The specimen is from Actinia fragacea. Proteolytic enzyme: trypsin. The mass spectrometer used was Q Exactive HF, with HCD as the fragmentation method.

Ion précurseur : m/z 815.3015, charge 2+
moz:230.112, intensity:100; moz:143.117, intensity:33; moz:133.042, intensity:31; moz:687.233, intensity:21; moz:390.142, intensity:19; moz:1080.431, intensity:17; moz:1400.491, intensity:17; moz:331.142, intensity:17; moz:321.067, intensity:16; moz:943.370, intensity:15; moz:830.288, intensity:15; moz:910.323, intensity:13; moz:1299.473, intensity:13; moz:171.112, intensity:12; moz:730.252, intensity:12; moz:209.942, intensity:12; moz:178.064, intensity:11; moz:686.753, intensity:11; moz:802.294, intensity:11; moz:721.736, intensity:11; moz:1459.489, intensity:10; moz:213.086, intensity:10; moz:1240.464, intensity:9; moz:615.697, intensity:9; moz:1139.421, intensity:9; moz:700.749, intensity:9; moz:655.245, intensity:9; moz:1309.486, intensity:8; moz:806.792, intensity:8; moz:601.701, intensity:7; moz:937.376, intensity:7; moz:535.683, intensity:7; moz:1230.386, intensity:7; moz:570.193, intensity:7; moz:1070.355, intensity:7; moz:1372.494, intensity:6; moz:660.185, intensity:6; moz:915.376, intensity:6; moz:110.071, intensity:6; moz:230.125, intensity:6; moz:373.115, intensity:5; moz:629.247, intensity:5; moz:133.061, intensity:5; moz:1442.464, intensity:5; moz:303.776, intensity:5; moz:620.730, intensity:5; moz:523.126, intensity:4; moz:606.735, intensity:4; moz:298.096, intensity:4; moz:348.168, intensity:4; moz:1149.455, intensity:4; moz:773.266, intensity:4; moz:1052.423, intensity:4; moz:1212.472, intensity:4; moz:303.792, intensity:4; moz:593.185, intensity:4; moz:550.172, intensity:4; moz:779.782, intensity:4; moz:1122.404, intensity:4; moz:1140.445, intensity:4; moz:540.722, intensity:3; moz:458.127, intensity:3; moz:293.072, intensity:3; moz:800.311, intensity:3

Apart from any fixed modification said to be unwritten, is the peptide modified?
Affirmative: carbamidomethylation on C3, carbamidomethylation on C4, carbamidomethylation on C10 and carbamidomethylation on C11.

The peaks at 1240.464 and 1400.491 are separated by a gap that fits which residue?
The gap is 160.027, which matches cysteine (C) with carbamidomethylation, residue mass 160.031.

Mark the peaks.
y1 (133.061); y2 (230.112); y3 (390.142); y4 (550.172); y5 (687.233); y6 (800.311); y7 (937.376); y9 (1139.421); y10 (1299.473); y11 (1459.489); y11++ (730.252); y12++ (779.782); b2 (171.112); b3 (331.142); b7 (830.288); b8 (943.370); b9 (1080.431); b9++ (540.722); b10 (1240.464); b10++ (620.730); b11 (1400.491); b11++ (700.749); y2-NH3 (213.086); y3-NH3 (373.115); y9-NH3 (1122.404); y11-NH3 (1442.464); y11-NH3++ (721.736); a2 (143.117); a7 (802.294); a8 (915.376); a10 (1212.472); a11 (1372.494); parent-NH3++ (806.792); int C(cam)C(cam)-CO (293.072); int HC(cam) (298.096); int C(cam)C(cam) (321.067); int HC(cam)C(cam) (458.127); int C(cam)C(cam)SD (523.126); H immonium (110.071); C(cam) immonium (133.042)

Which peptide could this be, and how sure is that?
AVC(cam)C(cam)SDHIHC(cam)C(cam)PN
ID confidence: very strong

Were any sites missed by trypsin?
No, none.

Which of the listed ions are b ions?
b2, b3, b7, b8, b9, b10 and b11.

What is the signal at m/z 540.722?
At m/z 540.722 the ion is b9++, which denotes the first 9 residues (AVCCSDHIH), charge 2+.